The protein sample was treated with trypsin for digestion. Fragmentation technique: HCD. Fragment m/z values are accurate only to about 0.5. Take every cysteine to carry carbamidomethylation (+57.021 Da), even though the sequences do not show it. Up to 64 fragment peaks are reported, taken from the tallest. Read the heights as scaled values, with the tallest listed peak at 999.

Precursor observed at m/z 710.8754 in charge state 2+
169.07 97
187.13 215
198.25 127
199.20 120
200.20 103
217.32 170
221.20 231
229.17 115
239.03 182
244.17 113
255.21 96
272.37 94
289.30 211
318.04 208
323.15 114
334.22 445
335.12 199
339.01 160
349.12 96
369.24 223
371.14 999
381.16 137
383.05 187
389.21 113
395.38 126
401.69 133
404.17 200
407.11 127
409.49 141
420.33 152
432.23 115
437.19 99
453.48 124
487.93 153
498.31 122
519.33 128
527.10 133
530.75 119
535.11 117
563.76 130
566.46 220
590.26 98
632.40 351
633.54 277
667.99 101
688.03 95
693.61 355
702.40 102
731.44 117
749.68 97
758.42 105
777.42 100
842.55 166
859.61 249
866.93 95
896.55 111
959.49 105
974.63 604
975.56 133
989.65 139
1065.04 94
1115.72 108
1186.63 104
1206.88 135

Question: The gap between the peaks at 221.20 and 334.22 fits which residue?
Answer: The gap comes to 113.02. The residue that fits is leucine or isoleucine (L/I), residue mass 113.08.

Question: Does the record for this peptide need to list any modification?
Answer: No modifications to list.

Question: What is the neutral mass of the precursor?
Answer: 1419.736 Da; that is (m/z − 1.00728) times 2.

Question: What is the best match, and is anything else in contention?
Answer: YGLIDQVIDQTR
Probability: 99%

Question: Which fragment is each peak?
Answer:
b2	221.20
b3	334.22
y3	404.17
y8²⁺	487.93
y4	519.33
y5	632.40
y6	731.44
y7-NH3	842.55
y7	859.61
y8	974.63
y8 iso1	975.56

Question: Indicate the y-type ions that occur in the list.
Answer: y3, y4, y5, y6, y7 and y8.

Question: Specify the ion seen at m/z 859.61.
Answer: The m/z 859.61 peak is y7, meaning the last 7 residues (QVIDQTR), charge 1+.